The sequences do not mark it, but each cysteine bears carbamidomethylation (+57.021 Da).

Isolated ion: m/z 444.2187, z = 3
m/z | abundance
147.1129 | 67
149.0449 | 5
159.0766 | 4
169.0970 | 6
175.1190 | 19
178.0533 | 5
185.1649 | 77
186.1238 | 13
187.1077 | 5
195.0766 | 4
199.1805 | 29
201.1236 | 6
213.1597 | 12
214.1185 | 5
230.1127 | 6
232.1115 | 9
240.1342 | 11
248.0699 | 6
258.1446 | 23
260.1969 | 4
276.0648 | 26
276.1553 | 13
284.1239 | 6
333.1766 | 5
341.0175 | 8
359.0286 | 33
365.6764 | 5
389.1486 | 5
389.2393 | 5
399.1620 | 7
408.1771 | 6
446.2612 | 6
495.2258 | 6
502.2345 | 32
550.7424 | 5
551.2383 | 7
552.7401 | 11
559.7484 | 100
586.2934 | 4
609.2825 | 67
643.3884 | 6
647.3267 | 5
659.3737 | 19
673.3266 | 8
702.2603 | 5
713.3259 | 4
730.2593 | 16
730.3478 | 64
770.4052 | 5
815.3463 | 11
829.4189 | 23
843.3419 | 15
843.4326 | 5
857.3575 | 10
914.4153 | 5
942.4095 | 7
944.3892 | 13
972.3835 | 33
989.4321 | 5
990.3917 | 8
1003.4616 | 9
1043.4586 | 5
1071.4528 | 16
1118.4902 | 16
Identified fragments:
175.1190,y1
586.2934,y5
673.3266,y6
730.3478,y7
365.6764,y7++
829.4189,y8
495.2258,y9++
552.7401,y10++
609.2825,y11++
502.2345,b4
713.3259,y7-NH3
199.1805,a2
389.1486,internal IDC
Rank 1: IIDCVGSD[-18.0106]GKER
Confidence: toss-up, 45%
Alternatives: IIDCVGSDGKE[-18.0106]R (long shot, 35%); IIDCVGS[-18.0106]DGKER (long shot, 5%)
Measured neutral mass: 1329.634 Da

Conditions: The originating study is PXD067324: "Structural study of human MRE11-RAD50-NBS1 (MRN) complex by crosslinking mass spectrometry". The sample derives from Homo sapiens. Recorded for this sample: material: purified recombinant MRN complex with ATM and DNA; strain: Expi293F (expression host); treatment: BS3 crosslinking with 80 bp dsDNA, ATP and ATM; extract: in-gel trypsin digest. Digestion was done with trypsin. Analysis was carried out on Orbitrap Exploris 480. These are deconvoluted peaks, so an ion of higher charge, the precursor included, can appear at its 1+ m/z.